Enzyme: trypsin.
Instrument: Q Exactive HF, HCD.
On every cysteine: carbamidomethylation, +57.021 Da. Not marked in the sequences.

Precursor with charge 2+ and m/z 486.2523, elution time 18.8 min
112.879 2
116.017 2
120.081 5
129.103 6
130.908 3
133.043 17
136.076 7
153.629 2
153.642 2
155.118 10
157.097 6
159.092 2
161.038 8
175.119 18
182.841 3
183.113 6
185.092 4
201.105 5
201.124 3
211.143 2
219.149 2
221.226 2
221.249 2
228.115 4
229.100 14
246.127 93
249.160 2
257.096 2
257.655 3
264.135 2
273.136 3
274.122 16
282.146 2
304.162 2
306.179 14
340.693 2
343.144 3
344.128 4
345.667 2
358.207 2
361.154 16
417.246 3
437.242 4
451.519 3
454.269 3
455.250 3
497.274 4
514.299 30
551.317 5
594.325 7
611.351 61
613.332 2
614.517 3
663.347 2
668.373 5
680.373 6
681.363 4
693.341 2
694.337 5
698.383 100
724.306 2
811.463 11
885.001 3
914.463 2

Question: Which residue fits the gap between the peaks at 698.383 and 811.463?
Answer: The two peaks differ by 113.080; this matches leucine or isoleucine (L/I), residue mass 113.084.

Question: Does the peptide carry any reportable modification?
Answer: No.

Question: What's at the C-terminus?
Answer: R, that is, arginine.

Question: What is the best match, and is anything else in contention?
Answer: CLSPPLER
Match probability: 0.99
Alternative assignments: none

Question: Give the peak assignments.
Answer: y6+ at 698.383, a2+ at 246.127, y5+ at 611.351, y4+ at 514.299, y1+ at 175.119, a1+ at 133.043, b2+ at 274.122, b3+ at 361.154, y5++ at 306.179, y7+ at 811.463, y5-NH3+ at 594.325, internal LS-H2O at 183.113, internal SP-CO at 157.097, y6-H2O+ at 680.373, internal SP at 185.092, y6-NH3+ at 681.363, y4-NH3+ at 497.274, internal PPLE at 437.242, b3-H2O+ at 343.144, y4++ at 257.655, y3+ at 417.246, internal LS at 201.124, internal SPP-H2O at 264.135, y2+ at 304.162, internal SPP at 282.146, y6-H2O++ at 340.693, internal PL at 211.143

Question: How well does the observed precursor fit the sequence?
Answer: The calculated value is m/z 486.2526, and the resulting error is -0.6 ppm.

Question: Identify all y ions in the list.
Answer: y1, y2, y3, y4, y5, y6 and y7.

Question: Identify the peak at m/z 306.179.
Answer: The ion y5++ gives the peak at m/z 306.179; it corresponds to the last 5 residues (PPLER), charge 2+.

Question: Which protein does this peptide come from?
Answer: Histone demethylase JHD2 (JHD2, P47156), residues 264 to 271.